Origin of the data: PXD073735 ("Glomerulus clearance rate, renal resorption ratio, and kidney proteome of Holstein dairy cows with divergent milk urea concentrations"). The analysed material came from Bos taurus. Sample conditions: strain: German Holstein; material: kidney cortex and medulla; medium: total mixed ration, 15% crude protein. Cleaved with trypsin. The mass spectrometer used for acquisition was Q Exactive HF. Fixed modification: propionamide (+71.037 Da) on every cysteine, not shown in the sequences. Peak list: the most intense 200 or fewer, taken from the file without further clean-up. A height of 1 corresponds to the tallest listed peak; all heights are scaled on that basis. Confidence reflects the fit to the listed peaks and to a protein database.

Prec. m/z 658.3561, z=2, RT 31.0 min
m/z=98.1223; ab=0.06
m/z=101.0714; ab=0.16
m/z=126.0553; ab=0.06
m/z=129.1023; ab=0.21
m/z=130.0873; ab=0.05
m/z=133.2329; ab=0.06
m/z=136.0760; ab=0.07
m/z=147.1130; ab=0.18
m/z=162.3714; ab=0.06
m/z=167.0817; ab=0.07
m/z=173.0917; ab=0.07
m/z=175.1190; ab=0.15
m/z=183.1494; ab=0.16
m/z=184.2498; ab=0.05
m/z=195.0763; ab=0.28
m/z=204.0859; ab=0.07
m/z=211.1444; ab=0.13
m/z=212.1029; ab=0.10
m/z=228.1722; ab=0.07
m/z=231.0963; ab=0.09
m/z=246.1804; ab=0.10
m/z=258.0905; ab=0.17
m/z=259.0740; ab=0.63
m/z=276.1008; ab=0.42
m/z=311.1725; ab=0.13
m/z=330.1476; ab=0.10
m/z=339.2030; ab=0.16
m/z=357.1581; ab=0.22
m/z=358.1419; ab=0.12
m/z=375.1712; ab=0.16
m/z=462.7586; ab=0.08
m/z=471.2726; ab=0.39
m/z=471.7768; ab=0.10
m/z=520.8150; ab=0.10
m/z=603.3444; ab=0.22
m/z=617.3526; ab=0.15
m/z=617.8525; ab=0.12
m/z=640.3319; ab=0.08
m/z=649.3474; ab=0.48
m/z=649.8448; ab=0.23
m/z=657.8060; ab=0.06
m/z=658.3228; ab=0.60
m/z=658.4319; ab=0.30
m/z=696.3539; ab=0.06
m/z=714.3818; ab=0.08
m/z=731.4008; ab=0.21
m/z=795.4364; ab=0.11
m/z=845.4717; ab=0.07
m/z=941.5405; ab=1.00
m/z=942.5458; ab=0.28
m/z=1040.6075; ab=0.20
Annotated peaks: 147.1130 = y1 | 246.1804 = y2 | 603.3444 = y6 | 731.4008 = y7 | 941.5405 = y9 | 471.2726 = y9²⁺ | 1040.6075 = y10 | 276.1008 = b2 | 375.1712 = b3 | 129.1023 = y1-H2O | 130.0873 = y1-NH3 | 228.1722 = y2-H2O | 714.3818 = y7-NH3 | 462.7586 = y9-NH3²⁺ | 212.1029 = b2-CH4SO | 258.0905 = b2-H2O | 259.0740 = b2-NH3 | 311.1725 = b3-CH4SO | 357.1581 = b3-H2O | 358.1419 = b3-NH3 | 101.0714 = a1 | 649.3474 = parent-H2O²⁺ | 183.1494 = internal-PL-CO | 211.1444 = internal-PL | 339.2030 = internal-PLQ | 471.7768 = y9²⁺ 13C | 649.8448 = parent-H2O²⁺ 13C | 942.5458 = y9 13C
Proposed sequence: QM(ox)VPLQASAQVK (prob. 99%)
Calculated mass: 1314.6966 Da | Mass error: +0.8 ppm | Matched intensity: 70% | Bond coverage: 6 of 11 | Measured neutral mass: 1314.698 Da